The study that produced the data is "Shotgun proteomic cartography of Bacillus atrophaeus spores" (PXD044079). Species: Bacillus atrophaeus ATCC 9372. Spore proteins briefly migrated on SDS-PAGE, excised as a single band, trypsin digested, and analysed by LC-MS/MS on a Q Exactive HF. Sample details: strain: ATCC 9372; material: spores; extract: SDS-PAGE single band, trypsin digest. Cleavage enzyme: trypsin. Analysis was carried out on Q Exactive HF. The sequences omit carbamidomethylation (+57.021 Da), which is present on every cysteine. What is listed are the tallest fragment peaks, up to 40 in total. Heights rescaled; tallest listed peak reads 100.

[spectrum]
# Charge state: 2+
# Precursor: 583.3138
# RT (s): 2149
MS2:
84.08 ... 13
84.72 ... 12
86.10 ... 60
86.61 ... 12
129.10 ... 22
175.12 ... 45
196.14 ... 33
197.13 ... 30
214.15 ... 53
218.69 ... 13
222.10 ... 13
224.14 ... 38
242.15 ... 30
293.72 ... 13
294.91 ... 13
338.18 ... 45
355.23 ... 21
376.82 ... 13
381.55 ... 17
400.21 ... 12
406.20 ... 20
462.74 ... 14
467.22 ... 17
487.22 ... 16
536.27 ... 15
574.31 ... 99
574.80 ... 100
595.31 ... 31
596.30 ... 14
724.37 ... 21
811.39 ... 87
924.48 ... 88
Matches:
1. QLLSEKEYR: very strong
Chemical formula: C51H84N14O17 | Calculated monoisotopic mass: 1164.6139 Da | Intensity explained: 76% | Backbone bonds with an ion: 7 of 8 | Precursor neutral mass: 1164.613 Da
Fragment assignments: [(574.80, "precursor-NH3 2+"), (574.31, "precursor-H2O 2+"), (924.48, "y7"), (811.39, "y6"), (86.10, "imm. L/I"), (214.15, "a2"), (338.18, "y2"), (175.12, "y1"), (224.14, "b2-H2O"), (595.31, "y4"), (242.15, "b2"), (355.23, "b3"), (724.37, "y5"), (406.20, "y6 2+"), (467.22, "y3"), (462.74, "y7 2+"), (84.08, "imm. K-NH3")]